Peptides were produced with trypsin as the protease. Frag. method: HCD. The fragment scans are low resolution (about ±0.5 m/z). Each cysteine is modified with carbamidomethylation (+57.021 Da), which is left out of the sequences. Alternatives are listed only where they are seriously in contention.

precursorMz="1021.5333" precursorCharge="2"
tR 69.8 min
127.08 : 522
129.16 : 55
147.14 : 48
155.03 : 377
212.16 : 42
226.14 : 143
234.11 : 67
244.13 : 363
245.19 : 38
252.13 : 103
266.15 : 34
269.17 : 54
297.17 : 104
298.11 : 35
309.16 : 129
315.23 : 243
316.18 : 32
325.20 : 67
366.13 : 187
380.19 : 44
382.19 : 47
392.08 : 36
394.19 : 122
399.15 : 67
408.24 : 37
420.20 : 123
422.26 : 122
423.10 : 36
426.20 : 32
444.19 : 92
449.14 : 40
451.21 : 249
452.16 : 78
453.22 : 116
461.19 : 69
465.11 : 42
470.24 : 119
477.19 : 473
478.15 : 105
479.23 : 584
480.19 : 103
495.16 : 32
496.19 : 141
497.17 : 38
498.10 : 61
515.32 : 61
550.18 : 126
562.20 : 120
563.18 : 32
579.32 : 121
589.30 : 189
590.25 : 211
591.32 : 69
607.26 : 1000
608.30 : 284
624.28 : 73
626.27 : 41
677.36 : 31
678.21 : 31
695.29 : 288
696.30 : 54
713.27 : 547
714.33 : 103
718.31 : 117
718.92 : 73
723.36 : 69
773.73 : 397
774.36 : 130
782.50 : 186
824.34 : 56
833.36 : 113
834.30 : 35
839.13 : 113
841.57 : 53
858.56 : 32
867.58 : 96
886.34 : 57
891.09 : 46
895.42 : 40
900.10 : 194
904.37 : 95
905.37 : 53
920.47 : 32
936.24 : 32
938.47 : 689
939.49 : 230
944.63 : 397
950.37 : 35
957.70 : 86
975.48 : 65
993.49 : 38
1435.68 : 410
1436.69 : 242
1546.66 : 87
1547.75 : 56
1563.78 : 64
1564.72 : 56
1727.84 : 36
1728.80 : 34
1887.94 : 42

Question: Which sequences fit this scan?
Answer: GPPGGIQPEAAEPKPTAEAPK, probability 0.99

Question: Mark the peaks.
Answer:
y1: 147.14
y2: 244.13
y3: 315.23
y4: 444.19
y5: 515.32
y7: 713.27
y8: 841.57
y9: 938.47
y14: 1435.68
y14(2+): 718.31
y15: 1563.78
y15(2+): 782.50
y16(2+): 839.13
y17(2+): 867.58
y19: 1887.94
y19(2+): 944.63
b2: 155.03
b3: 252.13
b4: 309.16
b5: 366.13
b6: 479.23
b7: 607.26
b9: 833.36
b10: 904.37
b11: 975.48
b18: 1727.84
b19(2+): 900.10
y2-H2O: 226.14
y3-H2O: 297.17
y4-H2O: 426.20
y7-H2O: 695.29
y8-NH3: 824.34
y9-H2O: 920.47
y15-NH3: 1546.66
b3-H2O: 234.11
b6-H2O: 461.19
b7-H2O: 589.30
b7-NH3: 590.25
b10-H2O: 886.34
a2: 127.08
a6: 451.21
a7: 579.32
b6 13C: 480.19
b7-NH3 13C: 591.32
b7 13C: 608.30
y7 13C: 714.33
b9 13C: 834.30
b10 13C: 905.37
y9 13C: 939.49
y14 13C: 1436.69
y15-NH3 13C: 1547.75
y15 13C: 1564.72
b18 13C: 1728.80

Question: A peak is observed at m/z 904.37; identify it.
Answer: m/z 904.37 corresponds to b10, i.e. the first 10 residues (GPPGGIQPEA), charge 1+.

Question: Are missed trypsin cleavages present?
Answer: None were missed.